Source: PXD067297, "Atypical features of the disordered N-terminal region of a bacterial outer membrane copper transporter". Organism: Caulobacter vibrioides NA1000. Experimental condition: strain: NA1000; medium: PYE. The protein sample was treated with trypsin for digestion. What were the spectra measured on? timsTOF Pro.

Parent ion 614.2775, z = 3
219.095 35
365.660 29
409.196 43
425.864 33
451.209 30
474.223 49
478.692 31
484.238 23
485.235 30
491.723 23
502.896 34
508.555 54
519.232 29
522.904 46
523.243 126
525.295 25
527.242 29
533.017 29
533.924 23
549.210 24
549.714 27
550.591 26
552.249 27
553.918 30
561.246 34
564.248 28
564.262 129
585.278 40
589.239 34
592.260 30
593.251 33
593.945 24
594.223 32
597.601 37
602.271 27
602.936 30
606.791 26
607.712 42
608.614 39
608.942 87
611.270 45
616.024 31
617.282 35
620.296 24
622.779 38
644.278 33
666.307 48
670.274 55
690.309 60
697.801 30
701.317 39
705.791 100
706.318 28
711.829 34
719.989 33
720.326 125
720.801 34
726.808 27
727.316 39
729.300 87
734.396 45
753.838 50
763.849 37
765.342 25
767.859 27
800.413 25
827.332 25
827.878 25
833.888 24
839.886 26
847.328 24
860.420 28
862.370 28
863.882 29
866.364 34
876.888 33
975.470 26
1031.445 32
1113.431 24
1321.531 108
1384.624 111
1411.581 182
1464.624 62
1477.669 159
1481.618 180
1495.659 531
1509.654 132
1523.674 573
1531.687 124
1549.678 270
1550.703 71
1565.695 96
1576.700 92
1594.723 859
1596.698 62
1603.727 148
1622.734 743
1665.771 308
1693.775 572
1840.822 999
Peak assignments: 219.10 -> y2+ +AE, 860.42 -> y8+, 975.47 -> y9+ +D, 1549.68 -> y13+, 592.26 -> b5+, 729.30 -> b6+ +H, 866.36 -> b7+ +H, 670.27 -> b11++, 705.79 -> b12++ +A, 1523.67 -> b13+ +L, 1622.73 -> b14+ +V, 1693.78 -> b15+ +A, 1531.69 -> y13-H2O+, 839.89 -> y14-H2O++, 1321.53 -> b11-H2O+, 753.84 -> b13-NH3++, 701.32 -> a6+, 1495.66 -> a13+, 1594.72 -> a14+, 1665.77 -> a15+, 608.61 -> parent-NH3+++, 1840.82 -> parent+
Best match: GSFYHHHDDKDALVAE (confidence 99%)
PTMs: none | Chemical formula: C81H113N23O27 | Bond coverage: 10 of 15 | From protein: TetR-family transcriptional regulator (CCNA_03296, A0A0H3CCR9) | Residues: 262-277 | Taxon: Caulobacter vibrioides | Neutral mass: 1839.811 Da | Specificity: one end was not made by the enzyme | Residues whose order the peaks leave open: G1-F3, Y4-H5, D9-D11